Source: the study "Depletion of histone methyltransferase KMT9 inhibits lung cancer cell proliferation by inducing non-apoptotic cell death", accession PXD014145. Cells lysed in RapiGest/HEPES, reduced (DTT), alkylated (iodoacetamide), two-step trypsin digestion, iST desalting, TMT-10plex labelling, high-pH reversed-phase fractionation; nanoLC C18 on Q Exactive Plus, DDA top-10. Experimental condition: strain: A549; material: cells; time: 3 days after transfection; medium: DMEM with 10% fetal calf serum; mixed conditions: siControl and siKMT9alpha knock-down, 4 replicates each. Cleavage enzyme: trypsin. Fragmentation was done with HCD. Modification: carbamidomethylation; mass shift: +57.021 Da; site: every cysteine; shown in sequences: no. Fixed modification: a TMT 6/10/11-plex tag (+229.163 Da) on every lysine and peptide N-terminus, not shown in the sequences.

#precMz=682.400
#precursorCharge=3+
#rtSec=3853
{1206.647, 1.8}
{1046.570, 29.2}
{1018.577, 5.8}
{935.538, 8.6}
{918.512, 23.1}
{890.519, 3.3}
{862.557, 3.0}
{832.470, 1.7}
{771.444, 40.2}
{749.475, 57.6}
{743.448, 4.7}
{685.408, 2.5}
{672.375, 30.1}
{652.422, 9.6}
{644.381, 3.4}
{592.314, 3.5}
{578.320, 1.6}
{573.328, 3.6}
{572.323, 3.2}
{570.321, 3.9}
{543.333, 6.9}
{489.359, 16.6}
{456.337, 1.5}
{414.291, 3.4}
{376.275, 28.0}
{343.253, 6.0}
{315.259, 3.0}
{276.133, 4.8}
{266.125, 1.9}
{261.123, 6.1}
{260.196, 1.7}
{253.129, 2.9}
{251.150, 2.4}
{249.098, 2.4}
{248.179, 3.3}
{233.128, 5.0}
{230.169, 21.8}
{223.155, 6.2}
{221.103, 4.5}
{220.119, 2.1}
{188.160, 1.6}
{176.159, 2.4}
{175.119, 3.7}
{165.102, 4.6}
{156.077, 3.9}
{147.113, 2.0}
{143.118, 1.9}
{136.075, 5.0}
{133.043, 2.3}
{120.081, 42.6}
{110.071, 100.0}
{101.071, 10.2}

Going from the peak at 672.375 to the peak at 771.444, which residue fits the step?
The gap comes to 99.069. The residue that fits is valine (V), residue mass 99.068.

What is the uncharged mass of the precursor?
Result 2044.178 Da; calc: (m/z − 1.00728) × 3.

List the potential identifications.
LAEEVFQHIPYIK
Conf.: confident

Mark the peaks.
| m/z | ion |
|---|---|
| 101.071 | immonium Q |
| 110.071 | immonium H |
| 120.081 | immonium F |
| 136.075 | immonium Y |
| 223.155 | internal HI-CO |
| 230.169 | intact tag |
| 233.128 | internal PY-CO |
| 251.150 | internal HI |
| 261.123 | internal PY |
| 266.125 | internal QH |
| 276.133 | internal FQ |
| 315.259 | a(1) |
| 343.253 | b(1) |
| 376.275 | y(1) |
| 414.291 | b(2) |
| 489.359 | y(2) |
| 543.333 | b(3) |
| 592.314 | b(8)++ |
| 644.381 | a(4) |
| 652.422 | y(3) |
| 672.375 | b(4) |
| 743.448 | a(5) |
| 749.475 | y(4) |
| 771.444 | b(5) |
| 862.557 | y(5) |
| 890.519 | a(6) |
| 918.512 | b(6) |
| 1018.577 | a(7) |
| 1046.570 | b(7) |